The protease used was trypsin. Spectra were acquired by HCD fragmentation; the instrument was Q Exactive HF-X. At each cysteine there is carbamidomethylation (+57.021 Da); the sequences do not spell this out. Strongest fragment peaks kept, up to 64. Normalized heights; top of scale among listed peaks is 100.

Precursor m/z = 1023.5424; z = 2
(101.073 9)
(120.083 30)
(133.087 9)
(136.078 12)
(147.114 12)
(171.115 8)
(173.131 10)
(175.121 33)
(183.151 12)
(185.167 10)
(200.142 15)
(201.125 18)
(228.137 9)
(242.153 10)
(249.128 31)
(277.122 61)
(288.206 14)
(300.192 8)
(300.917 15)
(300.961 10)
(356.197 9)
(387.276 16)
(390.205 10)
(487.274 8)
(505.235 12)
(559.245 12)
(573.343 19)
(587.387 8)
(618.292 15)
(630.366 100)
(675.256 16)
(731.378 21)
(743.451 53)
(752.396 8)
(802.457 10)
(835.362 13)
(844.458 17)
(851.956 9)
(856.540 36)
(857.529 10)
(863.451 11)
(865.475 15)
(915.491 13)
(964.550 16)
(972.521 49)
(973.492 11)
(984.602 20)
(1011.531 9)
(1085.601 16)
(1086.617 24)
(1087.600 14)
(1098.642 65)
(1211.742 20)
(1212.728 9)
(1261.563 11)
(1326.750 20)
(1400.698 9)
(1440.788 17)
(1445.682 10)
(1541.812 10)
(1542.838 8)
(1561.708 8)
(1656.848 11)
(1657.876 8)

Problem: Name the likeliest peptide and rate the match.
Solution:
1. FELDTNDINQLLGGEVLR | 0.99

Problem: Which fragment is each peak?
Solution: {"Q immonium": 101.073, "F immonium": 120.083, "internal LG": 171.115, "y1": 175.121, "internal IN-CO": 200.142, "internal IN": 228.137, "internal QL": 242.153, "a2": 249.128, "b2": 277.122, "y2": 288.206, "internal INQ": 356.197, "y3": 387.276, "b3": 390.205, "b4": 505.235, "y5": 573.343, "y6": 630.366, "y7": 743.451, "b7": 835.362, "y8": 856.540, "y9": 984.602, "y10": 1098.642, "y11": 1211.742, "y12": 1326.750, "y13": 1440.788}
Looks chimeric with: LIHTATDIVTQGYEEGEELGAILDQAER, charge 3, m/z 1024.53; its peaks: y5 618.292, y6 731.378, y7 844.458, y9 972.521, y10 1085.601